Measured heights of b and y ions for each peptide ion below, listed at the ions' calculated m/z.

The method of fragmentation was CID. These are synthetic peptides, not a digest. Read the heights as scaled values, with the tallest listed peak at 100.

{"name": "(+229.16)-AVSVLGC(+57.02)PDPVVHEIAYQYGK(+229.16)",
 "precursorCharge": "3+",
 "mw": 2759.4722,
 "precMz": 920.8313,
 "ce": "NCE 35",
 "data": [[301.207,4,"b1"],[376.276,28,"y1"],[400.276,5,"b2"],[433.297,16,"y2"],[444.245,3,"y5++"],[479.763,1,"y6++"],[487.308,4,"b3"],[536.305,1,"y7++"],[586.376,42,"b4"],[596.361,22,"y3"],[600.827,4,"y8++"],[669.356,15,"y9++"],[699.460,34,"b5"],[718.890,15,"y10++"],[724.419,24,"y4"],[756.482,15,"b6"],[768.425,9,"y11++"],[780.924,27,"b13++"],[816.951,100,"y12++"],[845.445,44,"b14++"],[874.464,14,"y13++"],[887.482,47,"y5"],[901.987,75,"b15++"],[937.506,29,"b16++"],[958.520,34,"y6"],[1003.006,3,"y15++"],[1013.565,3,"b8"],[1019.037,20,"b17++"],[1031.517,9,"y16++"],[1071.604,20,"y7"],[1083.067,28,"b18++"],[1088.059,10,"y17++"],[1128.592,58,"b9"],[1137.593,8,"y18++"],[1164.598,24,"b19++"],[1200.646,20,"y8"],[1225.645,5,"b10"],[1230.643,5,"y20++"],[1324.713,9,"b11"],[1337.705,11,"y9"],[1423.782,15,"b12"],[1436.774,5,"y10"],[1560.841,3,"b13"],[1632.895,1,"y12"],[1844.974,1,"y14"]]}

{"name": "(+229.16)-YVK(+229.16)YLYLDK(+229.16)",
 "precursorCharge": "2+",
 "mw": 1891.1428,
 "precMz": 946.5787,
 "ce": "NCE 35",
 "data": [[376.276,92,"y1"],[384.229,2,"y4++"],[393.234,16,"b1"],[491.303,15,"y2"],[492.302,12,"b2"],[506.815,13,"b4++"],[563.357,9,"b5++"],[604.387,19,"y3"],[644.889,8,"b6++"],[700.931,11,"y7++"],[701.431,12,"b7++"],[750.466,18,"y8++"],[758.944,61,"b8++"],[767.450,32,"y4"],[849.560,32,"b3"],[880.534,23,"y5"],[1012.623,25,"b4"],[1043.597,24,"y6"],[1125.707,31,"b5"],[1288.771,19,"b6"],[1400.855,15,"y7"],[1401.855,23,"b7"],[1499.924,12,"y8"],[1516.882,100,"b8"]]}

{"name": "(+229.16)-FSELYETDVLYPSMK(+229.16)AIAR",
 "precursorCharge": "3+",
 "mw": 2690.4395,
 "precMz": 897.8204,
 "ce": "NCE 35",
 "data": [[359.240,2,"y3"],[377.239,5,"b1"],[394.271,1,"y5++"],[430.277,2,"y4"],[459.791,1,"y6++"],[464.271,4,"b2"],[503.307,1,"y7++"],[551.834,19,"y8++"],[593.313,20,"b3"],[633.366,15,"y9++"],[689.908,14,"y10++"],[706.397,43,"b4"],[739.442,73,"y11++"],[787.535,5,"y5"],[796.955,5,"y12++"],[847.479,16,"y13++"],[869.461,34,"b5"],[912.000,2,"y14++"],[918.576,2,"y6"],[993.532,10,"y15++"],[998.503,21,"b6"],[1005.608,6,"y7"],[1050.074,14,"y16++"],[1099.551,5,"b7"],[1102.660,100,"y8"],[1114.595,4,"y17++"],[1158.111,14,"y18++"],[1167.111,4,"b16++"],[1214.578,51,"b8"],[1223.653,7,"b17++"],[1259.171,7,"b18++"],[1265.724,28,"y9"],[1313.646,15,"b9"],[1378.808,11,"y10"],[1426.730,12,"b10"],[1477.876,2,"y11"],[1589.794,5,"b11"],[1592.903,2,"y12"],[1693.951,1,"y13"]]}

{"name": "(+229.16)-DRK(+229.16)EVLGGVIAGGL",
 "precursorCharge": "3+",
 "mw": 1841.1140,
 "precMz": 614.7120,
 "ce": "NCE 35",
 "data": [[189.123,4,"y2"],[345.197,4,"b1"],[494.303,4,"b4++"],[501.298,17,"b2"],[529.334,4,"y6"],[543.837,17,"b5++"],[586.356,17,"y7"],[600.379,13,"b6++"],[657.401,17,"b8++"],[706.935,96,"b9++"],[749.469,13,"y13++"],[763.477,100,"b10++"],[798.995,96,"b11++"],[827.506,61,"b12++"],[856.017,61,"b13++"]]}

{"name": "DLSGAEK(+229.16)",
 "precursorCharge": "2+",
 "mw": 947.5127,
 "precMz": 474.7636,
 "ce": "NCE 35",
 "data": [[229.118,3,"b2"],[316.150,4,"b3"],[317.192,1,"y4++"],[360.708,25,"y5++"],[373.172,1,"b4"],[376.276,12,"y1"],[444.209,100,"b5"],[505.318,17,"y2"],[573.251,5,"b6"],[576.355,4,"y3"],[633.377,8,"y4"],[720.409,7,"y5"]]}

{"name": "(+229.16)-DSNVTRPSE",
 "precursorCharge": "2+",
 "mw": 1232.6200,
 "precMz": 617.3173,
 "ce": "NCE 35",
 "data": [[235.092,9,"y2"],[332.145,26,"y3"],[345.197,29,"b1"],[401.706,9,"y7++"],[432.229,24,"b2"],[451.748,100,"b6++"],[488.246,9,"y4"],[500.275,6,"b7++"],[543.791,12,"b8++"],[546.272,18,"b3"],[589.294,18,"y5"],[645.341,21,"b4"],[746.388,24,"b5"],[802.405,15,"y7"],[889.437,53,"y8"],[902.489,12,"b6"]]}

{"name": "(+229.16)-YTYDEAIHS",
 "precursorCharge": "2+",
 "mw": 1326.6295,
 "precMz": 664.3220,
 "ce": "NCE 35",
 "data": [[243.109,17,"y2"],[356.193,2,"y3"],[393.234,2,"b1"],[427.230,3,"y4"],[494.281,1,"b2"],[556.273,10,"y5"],[611.801,89,"b8++"],[657.345,1,"b3"],[772.371,25,"b4"],[901.414,12,"b5"],[935.411,1,"y8"],[972.451,35,"b6"],[1085.535,100,"b7"]]}

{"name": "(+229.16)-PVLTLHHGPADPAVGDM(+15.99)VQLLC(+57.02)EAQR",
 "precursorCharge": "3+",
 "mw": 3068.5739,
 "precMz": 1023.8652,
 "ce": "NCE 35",
 "data": [[374.215,2,"y3"],[426.291,4,"b2"],[445.787,4,"b6++"],[503.257,2,"y4"],[514.316,10,"b7++"],[539.375,6,"b3"],[542.827,8,"b8++"],[558.795,4,"y9++"],[591.353,6,"b9++"],[626.872,4,"b10++"],[640.423,10,"b4"],[663.288,8,"y5"],[684.385,100,"b11++"],[689.826,6,"y11++"],[718.337,6,"y12++"],[732.912,6,"b12++"],[753.507,14,"b5"],[767.871,4,"y13++"],[768.430,12,"b13++"],[776.372,12,"y6"],[803.390,6,"y14++"],[817.964,12,"b14++"],[846.475,8,"b15++"],[851.916,16,"y15++"],[889.456,18,"y7"],[890.566,43,"b6"],[903.989,14,"b16++"],[909.430,8,"y16++"],[944.948,12,"y17++"],[977.506,8,"b17++"],[993.475,24,"y18++"],[1027.625,6,"b7"],[1084.646,8,"b8"],[1091.070,10,"b19++"],[1116.583,10,"y9"],[1147.612,8,"b20++"],[1159.044,6,"y21++"],[1181.699,4,"b9"],[1204.154,4,"b21++"],[1215.586,4,"y22++"],[1252.736,2,"b10"],[1263.618,10,"y10"],[1266.110,4,"y23++"],[1284.169,2,"b22++"],[1322.652,4,"y24++"],[1348.691,6,"b23++"],[1367.763,18,"b11"],[1372.186,10,"y25++"],[1378.645,2,"y11"],[1384.209,2,"b24++"],[1435.667,10,"y12"],[1448.238,8,"b25++"],[1534.735,2,"y13"],[1535.853,4,"b13"],[1702.825,25,"y15"],[1817.852,2,"y16"],[1888.889,6,"y17"]]}

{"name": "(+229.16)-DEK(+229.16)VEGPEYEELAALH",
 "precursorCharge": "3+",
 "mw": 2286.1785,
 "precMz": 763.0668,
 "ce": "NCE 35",
 "data": [[269.161,3,"y2"],[340.198,2,"y3"],[345.197,2,"b1"],[411.235,1,"y4"],[465.787,4,"b4++"],[524.319,1,"y5"],[530.308,11,"b5++"],[558.819,3,"b6++"],[671.866,13,"b8++"],[753.398,2,"b9++"],[817.919,15,"b10++"],[882.441,54,"b11++"],[907.480,1,"y14++"],[930.566,2,"b4"],[938.983,31,"b12++"],[972.002,2,"y15++"],[974.501,59,"b13++"],[1010.020,100,"b14++"],[1059.609,3,"b5"],[1066.562,37,"b15++"],[1228.584,2,"y11"]]}

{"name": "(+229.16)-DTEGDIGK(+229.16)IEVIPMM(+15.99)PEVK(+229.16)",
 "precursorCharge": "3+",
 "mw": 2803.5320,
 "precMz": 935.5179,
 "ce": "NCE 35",
 "data": [[345.197,5,"b1"],[376.276,12,"y1"],[475.344,7,"y2"],[538.788,5,"y7++"],[575.287,2,"b3"],[632.309,2,"b4"],[637.853,12,"b8++"],[694.395,12,"b9++"],[701.440,28,"y4"],[747.336,30,"b5"],[758.917,35,"b10++"],[808.451,51,"b11++"],[848.475,5,"y5"],[860.420,5,"b6"],[864.993,100,"b12++"],[913.519,5,"b13++"],[917.441,12,"b7"],[973.067,2,"y13++"],[979.039,5,"b14++"],[979.515,7,"y6"],[1029.609,16,"y14++"],[1052.557,12,"b15++"],[1076.568,42,"y7"],[1115.633,2,"y16++"],[1165.605,5,"b17++"],[1189.652,5,"y8"],[1215.139,5,"b18++"],[1230.678,5,"y18++"],[1288.721,5,"y9"],[1728.978,7,"b12"]]}

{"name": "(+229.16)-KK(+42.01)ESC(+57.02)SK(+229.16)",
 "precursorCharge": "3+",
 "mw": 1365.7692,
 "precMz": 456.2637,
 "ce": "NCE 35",
 "data": [[188.642,8,"y1++"],[232.158,3,"y2++"],[264.689,50,"b2++"],[312.173,24,"y3++"],[329.210,42,"b3++"],[355.689,32,"y4++"],[358.265,10,"b1"],[372.726,63,"b4++"],[376.276,85,"y1"],[420.210,99,"y5++"],[463.308,100,"y2"],[496.258,28,"b6++"],[505.263,30,"y6++"],[528.371,34,"b2"],[623.338,36,"y3"],[657.413,27,"b3"],[710.370,15,"y4"],[744.445,11,"b4"],[839.413,4,"y5"]]}